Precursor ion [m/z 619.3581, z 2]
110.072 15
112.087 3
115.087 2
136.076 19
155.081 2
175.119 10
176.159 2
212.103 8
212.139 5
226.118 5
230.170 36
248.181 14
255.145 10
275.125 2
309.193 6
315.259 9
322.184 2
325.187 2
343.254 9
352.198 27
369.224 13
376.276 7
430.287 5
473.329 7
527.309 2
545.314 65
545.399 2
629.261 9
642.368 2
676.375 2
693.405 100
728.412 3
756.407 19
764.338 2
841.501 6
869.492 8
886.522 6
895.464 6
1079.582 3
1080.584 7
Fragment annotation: 175.12 y1, 369.22 y3, 693.41 y6, 895.46 y8, 343.25 b1, 430.29 b2, 545.31 b3, 642.37 b4, 756.41 b5, 869.49 b6, 255.15 y2-NH3, 352.20 y3-NH3, 676.38 y6-NH3, 315.26 a1, 728.41 a5, 841.50 a6, 212.10 PN internal, 325.19 PNL internal, 112.09 immonium R-NH3, 230.17 cleaved tag
Shortlist: {"(tmt)-ISDPNLPPR": "99%"}
Elemental formula: C52[13C]4H93N14[15N]O16
Theoretical neutral mass: 1236.7029 Da
Precursor mass error: -1.0 ppm
Bonds covered: 7 of 8
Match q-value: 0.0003
Protein match: TRAF2 and NCK-interacting protein kinase (TNIK, Q9UKE5)
Protein positions: 559-567
Residues the ladder does not order: none

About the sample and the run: The material is from Homo sapiens. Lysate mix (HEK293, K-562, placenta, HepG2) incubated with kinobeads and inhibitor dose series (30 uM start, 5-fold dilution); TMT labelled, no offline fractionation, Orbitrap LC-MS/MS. Sample details: material: lysate mix of HEK293, K-562, HepG2 cells and placenta; method: kinobeads pull-down, TMT labelled. Peptides were produced with trypsin as the protease.